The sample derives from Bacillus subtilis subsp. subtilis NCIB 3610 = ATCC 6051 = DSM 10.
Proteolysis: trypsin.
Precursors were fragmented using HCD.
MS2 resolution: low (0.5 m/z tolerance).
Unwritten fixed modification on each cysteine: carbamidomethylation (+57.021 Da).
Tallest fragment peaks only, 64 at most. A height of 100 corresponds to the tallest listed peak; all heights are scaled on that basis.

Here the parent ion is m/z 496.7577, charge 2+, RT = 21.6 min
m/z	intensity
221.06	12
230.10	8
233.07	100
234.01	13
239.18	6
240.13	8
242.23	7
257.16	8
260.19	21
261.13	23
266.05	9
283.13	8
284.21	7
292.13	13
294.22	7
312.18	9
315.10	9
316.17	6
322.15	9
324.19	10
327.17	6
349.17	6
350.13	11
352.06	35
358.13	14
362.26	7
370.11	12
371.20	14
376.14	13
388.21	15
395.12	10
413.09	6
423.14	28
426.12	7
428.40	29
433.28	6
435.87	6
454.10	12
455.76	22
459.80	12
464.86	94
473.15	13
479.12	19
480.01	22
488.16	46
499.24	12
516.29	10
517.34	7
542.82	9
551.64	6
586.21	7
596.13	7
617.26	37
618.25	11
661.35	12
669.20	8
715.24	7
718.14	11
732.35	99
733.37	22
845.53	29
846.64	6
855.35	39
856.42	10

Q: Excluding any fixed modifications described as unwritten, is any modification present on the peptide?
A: Yes, namely oxidation on M1.

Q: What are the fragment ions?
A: 260.19 (y_2 +IK); 388.21 (y_3 +Q); 516.29 (y_4 +Q); 617.26 (y_5 +T); 732.35 (y_6 +D); 845.53 (y_7 +L); 261.13 (b_2 +M(+15.99)L); 376.14 (b_3 +D); 242.23 (y_2-H2O); 371.20 (y_3-NH3); 499.24 (y_4-NH3); 358.13 (b_3-H2O); 233.07 (a_2); 488.16 (p-H2O^2); 618.25 (y_5+i); 846.64 (y_7+i)

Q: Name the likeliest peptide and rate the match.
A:
1. M(+15.99)LDTQQIK - almost certain

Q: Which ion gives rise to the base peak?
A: The m/z 233.07 peak is a_2, meaning the first 2 residues (ML), charge 1+, minus CO.

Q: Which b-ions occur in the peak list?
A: b2 and b3.